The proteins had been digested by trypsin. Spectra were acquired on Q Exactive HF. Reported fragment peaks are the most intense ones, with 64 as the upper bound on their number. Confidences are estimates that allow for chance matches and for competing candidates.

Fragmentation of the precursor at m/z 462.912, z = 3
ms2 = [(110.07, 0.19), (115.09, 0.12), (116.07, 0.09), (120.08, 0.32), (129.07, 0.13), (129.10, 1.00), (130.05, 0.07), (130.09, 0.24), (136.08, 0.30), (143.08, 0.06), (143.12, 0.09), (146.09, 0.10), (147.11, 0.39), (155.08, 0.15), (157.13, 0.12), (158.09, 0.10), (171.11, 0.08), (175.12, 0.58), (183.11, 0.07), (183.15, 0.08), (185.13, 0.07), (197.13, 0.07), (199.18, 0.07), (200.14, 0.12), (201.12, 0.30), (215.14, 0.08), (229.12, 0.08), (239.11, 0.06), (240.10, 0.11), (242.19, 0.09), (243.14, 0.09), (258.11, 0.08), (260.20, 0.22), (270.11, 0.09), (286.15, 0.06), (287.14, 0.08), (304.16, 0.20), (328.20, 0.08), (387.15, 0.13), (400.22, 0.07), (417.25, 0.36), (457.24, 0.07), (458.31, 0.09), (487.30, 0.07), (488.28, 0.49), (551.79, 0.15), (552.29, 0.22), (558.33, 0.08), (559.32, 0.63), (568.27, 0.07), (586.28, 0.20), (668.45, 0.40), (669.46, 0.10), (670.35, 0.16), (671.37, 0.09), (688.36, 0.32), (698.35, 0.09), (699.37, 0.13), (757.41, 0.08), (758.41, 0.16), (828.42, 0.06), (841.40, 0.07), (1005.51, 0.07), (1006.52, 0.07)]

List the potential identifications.
* AKQEELEAALQ(+0.98)R (confidence 98%)

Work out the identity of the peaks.
y1 175.12
y2 304.16
y3 417.25
y4 488.28
y5 559.32
y6 688.36
b2 200.14
b3 328.20
b4 457.24
b4^2 229.12
b5 586.28
b6 699.37
b7 828.42
y1-NH3 158.09
y2-H2O 286.15
y2-NH3 287.14
y3-NH3 400.22
y6-H2O 670.35
b2-NH3 183.11
b5-H2O 568.27
internal QEE 387.15

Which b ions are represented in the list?
b2, b3, b4, b5, b6 and b7.